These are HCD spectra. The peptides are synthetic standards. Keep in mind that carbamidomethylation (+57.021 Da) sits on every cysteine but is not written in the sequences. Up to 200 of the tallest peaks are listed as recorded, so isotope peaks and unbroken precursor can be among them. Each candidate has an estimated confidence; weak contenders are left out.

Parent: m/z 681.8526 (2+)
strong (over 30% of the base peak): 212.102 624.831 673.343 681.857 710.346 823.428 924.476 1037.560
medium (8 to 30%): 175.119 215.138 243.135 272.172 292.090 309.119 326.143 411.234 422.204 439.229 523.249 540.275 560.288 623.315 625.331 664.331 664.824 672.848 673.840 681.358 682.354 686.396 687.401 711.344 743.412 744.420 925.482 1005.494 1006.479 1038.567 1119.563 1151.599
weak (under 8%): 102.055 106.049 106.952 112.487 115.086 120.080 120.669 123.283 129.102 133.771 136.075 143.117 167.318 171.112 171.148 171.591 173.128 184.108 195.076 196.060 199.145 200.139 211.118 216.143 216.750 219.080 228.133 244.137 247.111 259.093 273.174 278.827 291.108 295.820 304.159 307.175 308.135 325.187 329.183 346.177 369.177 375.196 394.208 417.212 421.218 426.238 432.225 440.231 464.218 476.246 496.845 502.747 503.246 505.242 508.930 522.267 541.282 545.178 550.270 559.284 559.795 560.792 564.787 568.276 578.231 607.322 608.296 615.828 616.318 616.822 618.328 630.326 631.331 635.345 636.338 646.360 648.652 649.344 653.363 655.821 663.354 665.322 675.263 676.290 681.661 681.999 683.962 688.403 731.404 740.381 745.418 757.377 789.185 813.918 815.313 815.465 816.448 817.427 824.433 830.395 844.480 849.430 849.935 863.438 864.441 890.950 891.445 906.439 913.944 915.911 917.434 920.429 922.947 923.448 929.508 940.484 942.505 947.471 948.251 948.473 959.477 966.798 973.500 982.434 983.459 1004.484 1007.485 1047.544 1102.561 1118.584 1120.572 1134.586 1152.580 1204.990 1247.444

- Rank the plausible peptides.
  1. NPNLTISFTAER (0.99)

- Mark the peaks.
  - 175.119: y1
- 304.159: y2
- 375.196: y3
- 476.246: y4
- 623.315: y5
- 710.346: y6
- 823.428: y7
- 924.476: y8
- 1037.560: y9
- 1151.599: y10
- 624.831: y11^2
- 212.102: b2
- 326.143: b3
- 439.229: b4
- 540.275: b5
- 653.363: b6
- 740.381: b7
- 1134.586: y10-NH3
- 615.828: y11-H2O^2
- 616.318: y11-NH3^2
- 195.076: b2-NH3
- 308.135: b3-H2O
- 309.119: b3-NH3
- 421.218: b4-H2O
- 422.204: b4-NH3
- 522.267: b5-H2O
- 523.249: b5-NH3
- 635.345: b6-H2O
- 636.338: b6-NH3
- 184.108: a2
- 411.234: a4
- 672.848: parent-H2O^2
- 673.343: parent-NH3^2
- 681.857: parent^2
- 200.139: internal-NL-CO
- 215.138: internal-LT
- 228.133: internal-NL
- 325.187: internal-PNL
- 329.183: internal-NLT
- 102.055: Imm-E
- 120.080: Imm-F
- 216.143: internal-LT 13C
- 440.231: b4 13C
- 541.282: b5 13C
- 616.822: y11-NH3^2 13C
- 625.331: y11^2 13C
- 673.840: parent-NH3^2 13C
- 682.354: parent^2 13C
- 711.344: y6 13C
- 824.433: y7 13C
- 925.482: y8 13C
- 1038.567: y9 13C

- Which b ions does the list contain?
  b2, b3, b4, b5, b6 and b7.

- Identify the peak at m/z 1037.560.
  That's y9 at m/z 1037.560, in other words the last 9 residues (LTISFTAER), charge 1+.

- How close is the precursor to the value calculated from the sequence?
  Computed m/z 681.8542, giving -2.4 ppm error.

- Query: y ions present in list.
  y1, y2, y3, y4, y5, y6, y7, y8, y9, y10 and y11.